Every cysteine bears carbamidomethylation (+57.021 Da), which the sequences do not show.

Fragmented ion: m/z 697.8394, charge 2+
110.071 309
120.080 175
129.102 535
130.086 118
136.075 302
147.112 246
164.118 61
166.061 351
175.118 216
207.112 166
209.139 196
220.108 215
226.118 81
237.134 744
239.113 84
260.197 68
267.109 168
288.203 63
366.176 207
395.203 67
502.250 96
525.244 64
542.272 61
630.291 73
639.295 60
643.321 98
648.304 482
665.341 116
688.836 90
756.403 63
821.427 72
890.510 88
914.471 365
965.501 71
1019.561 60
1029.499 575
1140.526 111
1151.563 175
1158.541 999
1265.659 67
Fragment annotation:
175.118,y1 +R
395.203,y3 +GY
542.272,y4 +F
643.321,y5 +T
756.403,y6 +I
914.471,y8 +GT
1029.499,y9 +D
1158.541,y10 +E
648.304,y11++ +H
237.134,b2 +VH
366.176,b3 +E
525.244,y4-NH3
1140.526,y10-H2O
639.295,y11-H2O++
209.139,a2
688.836,precursor-H2O++
239.113,int. HE-CO
267.109,int. HE
110.071,immonium H
120.080,immonium F
136.075,immonium Y
Candidates, best first: {"VHEDGTITFGYR": "high"}
Monoisotopic mass: 1393.6626 Da | Share of listed intensity explained: 67% | Bonds covered: 9 of 11 | Residues the ladder does not order: G5-T6, G10-Y11

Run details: Sample species: Prevotella intermedia ATCC 25611 = DSM 20706. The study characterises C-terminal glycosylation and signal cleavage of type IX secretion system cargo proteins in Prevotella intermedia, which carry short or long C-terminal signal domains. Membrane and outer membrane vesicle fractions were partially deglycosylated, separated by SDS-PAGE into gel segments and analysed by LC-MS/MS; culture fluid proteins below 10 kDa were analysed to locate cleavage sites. The proteins were cleaved with trypsin. Acquired on Orbitrap Fusion Lumos.